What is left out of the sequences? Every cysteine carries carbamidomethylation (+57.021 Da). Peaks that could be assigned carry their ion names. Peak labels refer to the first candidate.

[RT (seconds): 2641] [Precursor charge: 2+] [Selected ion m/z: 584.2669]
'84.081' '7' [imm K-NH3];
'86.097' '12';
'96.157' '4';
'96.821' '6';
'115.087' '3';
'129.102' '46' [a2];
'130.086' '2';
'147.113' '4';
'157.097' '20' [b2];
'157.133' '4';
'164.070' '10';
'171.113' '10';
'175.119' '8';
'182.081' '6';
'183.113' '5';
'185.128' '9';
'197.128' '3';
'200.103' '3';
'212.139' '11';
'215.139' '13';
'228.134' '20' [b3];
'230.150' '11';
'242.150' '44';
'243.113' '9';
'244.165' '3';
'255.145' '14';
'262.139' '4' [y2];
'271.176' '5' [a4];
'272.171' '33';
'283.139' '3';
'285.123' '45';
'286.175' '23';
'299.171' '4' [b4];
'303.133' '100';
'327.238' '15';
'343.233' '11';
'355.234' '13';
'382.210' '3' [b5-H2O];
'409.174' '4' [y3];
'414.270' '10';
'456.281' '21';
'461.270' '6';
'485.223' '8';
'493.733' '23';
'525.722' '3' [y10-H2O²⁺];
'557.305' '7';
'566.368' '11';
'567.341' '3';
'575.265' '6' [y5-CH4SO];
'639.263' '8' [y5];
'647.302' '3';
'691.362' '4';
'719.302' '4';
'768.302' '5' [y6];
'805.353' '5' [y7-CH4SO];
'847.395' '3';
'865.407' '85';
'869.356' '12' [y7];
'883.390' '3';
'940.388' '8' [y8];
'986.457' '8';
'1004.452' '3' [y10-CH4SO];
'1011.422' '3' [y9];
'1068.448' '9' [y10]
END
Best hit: VGAATETEM[Oxidation]KD (90%)
PTMs: oxidation on M9
Molecular formula: C46H78N12O21S
Intensity explained: 22%
Cleavages seen: 8 of 10
Peptide ends: one end was not made by the enzyme
Order taken from the database: T7-E8, K10-D11

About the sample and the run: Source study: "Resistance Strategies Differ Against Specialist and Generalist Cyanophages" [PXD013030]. Digestion was done with trypsin. Note that the data were acquired on Q Exactive with HCD fragmentation.